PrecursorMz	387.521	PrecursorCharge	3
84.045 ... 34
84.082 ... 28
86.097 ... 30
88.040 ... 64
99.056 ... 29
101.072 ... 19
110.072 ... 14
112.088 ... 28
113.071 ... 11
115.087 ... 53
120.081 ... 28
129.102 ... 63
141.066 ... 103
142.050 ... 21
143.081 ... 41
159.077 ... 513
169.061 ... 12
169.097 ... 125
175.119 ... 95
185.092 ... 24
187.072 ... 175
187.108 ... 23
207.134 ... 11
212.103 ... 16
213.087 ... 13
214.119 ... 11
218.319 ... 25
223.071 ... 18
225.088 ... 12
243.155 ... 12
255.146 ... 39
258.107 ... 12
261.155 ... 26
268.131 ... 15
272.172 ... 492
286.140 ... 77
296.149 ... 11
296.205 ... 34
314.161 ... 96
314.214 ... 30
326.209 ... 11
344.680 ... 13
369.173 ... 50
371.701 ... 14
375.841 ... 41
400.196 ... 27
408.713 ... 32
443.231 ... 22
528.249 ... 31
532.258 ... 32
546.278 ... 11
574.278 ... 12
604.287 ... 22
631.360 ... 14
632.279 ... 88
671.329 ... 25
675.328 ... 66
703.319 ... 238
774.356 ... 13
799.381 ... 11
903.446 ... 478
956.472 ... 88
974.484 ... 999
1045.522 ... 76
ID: DAASQRMEPR 99%
Modified residues: none; Elemental formula: C45H77N17O17S; Theoretical neutral mass: 1159.5404 Da; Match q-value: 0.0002; Source protein: HLA class I histocompatibility antigen, A alpha chain (HLA-A, P04439); Organism: Homo sapiens
Fragment ions: {"175.12": "y1+ +R", "272.17": "y2+ +P", "532.26": "y4+ +ME", "344.68": "y5++ +R", "408.71": "y6++ +Q", "903.45": "y7+ +S", "974.48": "y8+ +A", "1045.52": "y9+ +A", "187.07": "b2+ +DA", "258.11": "b3+ +A", "255.15": "y2-NH3+", "671.33": "y5-NH3+", "799.38": "y6-NH3+", "400.20": "y6-NH3++", "956.47": "y8-H2O+", "169.06": "b2-H2O+", "88.04": "a1+", "159.08": "a2+", "115.09": "AA-CO internal", "143.08": "AA internal", "84.05": "immonium E-H2O", "101.07": "immonium Q", "112.09": "immonium R-NH3"}

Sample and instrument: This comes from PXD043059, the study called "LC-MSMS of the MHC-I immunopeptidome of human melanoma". Organism of origin: Homo sapiens. Recorded for this sample: extract: MHC class I immunoprecipitated peptides. The peptides were not produced by a protease digestion step. Run on orbitrap.